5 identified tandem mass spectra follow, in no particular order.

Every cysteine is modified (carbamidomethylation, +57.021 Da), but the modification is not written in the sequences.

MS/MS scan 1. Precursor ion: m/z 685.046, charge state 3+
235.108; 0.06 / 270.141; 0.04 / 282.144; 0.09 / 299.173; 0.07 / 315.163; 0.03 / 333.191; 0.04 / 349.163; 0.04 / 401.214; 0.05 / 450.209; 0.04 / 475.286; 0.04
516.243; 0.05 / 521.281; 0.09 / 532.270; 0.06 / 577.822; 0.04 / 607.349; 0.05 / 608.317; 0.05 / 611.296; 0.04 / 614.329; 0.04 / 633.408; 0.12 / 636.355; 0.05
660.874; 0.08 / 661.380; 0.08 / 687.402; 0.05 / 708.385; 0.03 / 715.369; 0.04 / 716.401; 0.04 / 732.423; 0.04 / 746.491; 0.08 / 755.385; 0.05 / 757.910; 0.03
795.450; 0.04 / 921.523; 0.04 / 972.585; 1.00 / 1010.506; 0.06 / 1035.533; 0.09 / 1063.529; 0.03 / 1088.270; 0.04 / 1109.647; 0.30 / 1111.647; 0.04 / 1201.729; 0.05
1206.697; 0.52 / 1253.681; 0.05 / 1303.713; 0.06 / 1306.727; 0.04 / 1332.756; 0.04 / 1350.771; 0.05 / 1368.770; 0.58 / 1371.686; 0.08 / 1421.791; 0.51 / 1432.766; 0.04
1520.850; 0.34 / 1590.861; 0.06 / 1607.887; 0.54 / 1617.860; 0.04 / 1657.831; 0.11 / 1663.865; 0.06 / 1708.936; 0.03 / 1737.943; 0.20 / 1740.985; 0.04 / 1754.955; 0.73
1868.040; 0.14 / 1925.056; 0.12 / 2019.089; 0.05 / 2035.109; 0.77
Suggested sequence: QGIFSVTNPHPEIFLVVR (confidence 0.99)
Fragment annotation: 235.108 = int(FS), 282.144 = b3-NH3, 299.173 = b3, 315.163 = int(VTN), 349.163 = int(NPH), 450.209 = int(TNPH), 516.243 = b5-NH3, 532.270 = b10-H2O++, 614.329 = b6-H2O, 633.408 = y5, 660.874 = y11++, 661.380 = y11++ isotope, 715.369 = b7-H2O, 746.491 = y6, 972.585 = y8, 1063.529 = b10-H2O, 1109.647 = y9, 1206.697 = y10, 1303.713 = y11-NH3, 1421.791 = y12, 1520.850 = y13, 1590.861 = y14-NH3, 1607.887 = y14, 1737.943 = y15-NH3, 1754.955 = y15, 1868.040 = y16, 1925.056 = y17

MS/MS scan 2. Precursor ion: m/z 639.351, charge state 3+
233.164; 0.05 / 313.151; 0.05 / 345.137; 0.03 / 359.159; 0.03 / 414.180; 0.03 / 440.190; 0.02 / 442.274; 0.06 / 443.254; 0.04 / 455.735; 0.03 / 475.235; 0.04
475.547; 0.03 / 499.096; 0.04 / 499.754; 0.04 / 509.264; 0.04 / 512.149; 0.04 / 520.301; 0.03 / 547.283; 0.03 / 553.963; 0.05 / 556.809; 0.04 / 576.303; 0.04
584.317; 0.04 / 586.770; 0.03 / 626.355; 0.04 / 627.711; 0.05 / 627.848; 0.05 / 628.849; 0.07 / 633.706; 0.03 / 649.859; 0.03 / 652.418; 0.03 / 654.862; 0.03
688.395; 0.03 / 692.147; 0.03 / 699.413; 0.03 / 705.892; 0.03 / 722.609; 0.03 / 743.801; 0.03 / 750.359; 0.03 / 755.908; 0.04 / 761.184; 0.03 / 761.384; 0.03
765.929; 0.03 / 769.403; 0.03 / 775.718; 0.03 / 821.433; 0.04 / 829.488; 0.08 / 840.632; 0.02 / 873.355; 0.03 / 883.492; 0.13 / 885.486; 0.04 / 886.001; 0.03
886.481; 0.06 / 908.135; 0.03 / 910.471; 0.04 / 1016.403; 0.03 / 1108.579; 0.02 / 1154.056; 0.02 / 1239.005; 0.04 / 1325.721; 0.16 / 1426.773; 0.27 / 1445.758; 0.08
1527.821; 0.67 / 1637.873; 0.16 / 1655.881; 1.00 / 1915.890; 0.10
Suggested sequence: FIQTTANTRPSVSAPAVR (confidence 0.99)
Fragment annotation: 233.164 = a2, 442.274 = y4, 520.301 = y10++, 627.848 = y12++, 699.413 = y7, 755.908 = y15-NH3++, 883.492 = y9, 1325.721 = y13, 1426.773 = y14, 1527.821 = y15, 1637.873 = y16-H2O, 1655.881 = y16

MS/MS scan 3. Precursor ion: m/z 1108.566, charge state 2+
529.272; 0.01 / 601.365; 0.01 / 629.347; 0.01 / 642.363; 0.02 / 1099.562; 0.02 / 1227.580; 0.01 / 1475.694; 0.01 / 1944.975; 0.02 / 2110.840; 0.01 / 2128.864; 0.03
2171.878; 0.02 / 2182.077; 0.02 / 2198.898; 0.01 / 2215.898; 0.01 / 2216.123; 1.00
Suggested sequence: SALWALVTFHGGSCQLNLNK (confidence 0.90)
Fragment annotation: 529.272 = b5, 601.365 = y5, 642.363 = b6, 1099.562 = parent-H2O++, 1227.580 = y11, 1475.694 = y13, 1944.975 = y17, 2216.123 = parent

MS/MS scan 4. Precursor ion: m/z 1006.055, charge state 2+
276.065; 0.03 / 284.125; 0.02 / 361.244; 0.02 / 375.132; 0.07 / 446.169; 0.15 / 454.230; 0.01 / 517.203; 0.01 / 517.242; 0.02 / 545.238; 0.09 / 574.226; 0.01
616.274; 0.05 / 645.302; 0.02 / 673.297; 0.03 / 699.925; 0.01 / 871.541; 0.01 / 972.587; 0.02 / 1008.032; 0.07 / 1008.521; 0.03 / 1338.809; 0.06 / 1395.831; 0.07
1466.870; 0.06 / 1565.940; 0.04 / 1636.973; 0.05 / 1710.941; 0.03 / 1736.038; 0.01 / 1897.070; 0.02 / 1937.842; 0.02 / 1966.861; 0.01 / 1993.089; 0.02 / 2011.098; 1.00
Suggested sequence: DCVAVAGPLGVTHFLILTK (confidence 0.99)
Fragment annotation: 276.065 = b2, 361.244 = y3, 375.132 = b3, 446.169 = b4, 517.242 = a5, 545.238 = b5, 616.274 = b6, 645.302 = a7, 673.297 = b7, 871.541 = y7, 972.587 = y8, 1338.809 = y12, 1395.831 = y13, 1466.870 = y14, 1565.940 = y15, 1636.973 = y16, 1736.038 = y17, 2011.098 = parent

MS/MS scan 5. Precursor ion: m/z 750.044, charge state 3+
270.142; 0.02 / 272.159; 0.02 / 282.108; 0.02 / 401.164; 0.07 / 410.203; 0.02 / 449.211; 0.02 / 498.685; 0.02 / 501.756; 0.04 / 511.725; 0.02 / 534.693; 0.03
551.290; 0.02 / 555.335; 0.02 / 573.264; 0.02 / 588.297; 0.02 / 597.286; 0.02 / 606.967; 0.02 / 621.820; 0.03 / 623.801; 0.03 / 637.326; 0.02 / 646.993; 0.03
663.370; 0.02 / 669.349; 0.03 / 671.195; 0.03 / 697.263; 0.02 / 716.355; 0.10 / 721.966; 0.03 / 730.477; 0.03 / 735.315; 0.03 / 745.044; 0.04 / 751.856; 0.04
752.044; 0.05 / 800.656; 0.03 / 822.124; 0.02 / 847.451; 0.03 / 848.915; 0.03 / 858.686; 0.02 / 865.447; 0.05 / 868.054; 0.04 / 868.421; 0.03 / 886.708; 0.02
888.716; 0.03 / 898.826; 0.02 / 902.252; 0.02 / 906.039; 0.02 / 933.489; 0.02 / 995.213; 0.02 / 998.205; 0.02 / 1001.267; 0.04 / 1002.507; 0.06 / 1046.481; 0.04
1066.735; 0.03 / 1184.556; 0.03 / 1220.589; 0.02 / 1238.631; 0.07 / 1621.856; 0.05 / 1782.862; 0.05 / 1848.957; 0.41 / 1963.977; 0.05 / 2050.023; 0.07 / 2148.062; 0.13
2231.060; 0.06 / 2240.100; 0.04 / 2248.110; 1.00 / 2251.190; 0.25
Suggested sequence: TPSDPENGLVHVHTGIQFGSR (confidence 0.90)
Fragment annotation: 401.164 = b4, 449.211 = y4-NH3, 501.756 = y9++, 551.290 = y10++, 623.801 = b12++, 669.349 = y12++, 716.355 = y20+++, 865.447 = y8, 1002.507 = y9, 1238.631 = y11, 1621.856 = y15, 1782.862 = b17, 2248.110 = parent

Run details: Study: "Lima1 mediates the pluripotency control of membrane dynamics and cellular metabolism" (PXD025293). This sample is of Mus musculus origin. Protease: trypsin. Data acquired on timsTOF Pro. Note that fragments of known charge are reported as if singly charged.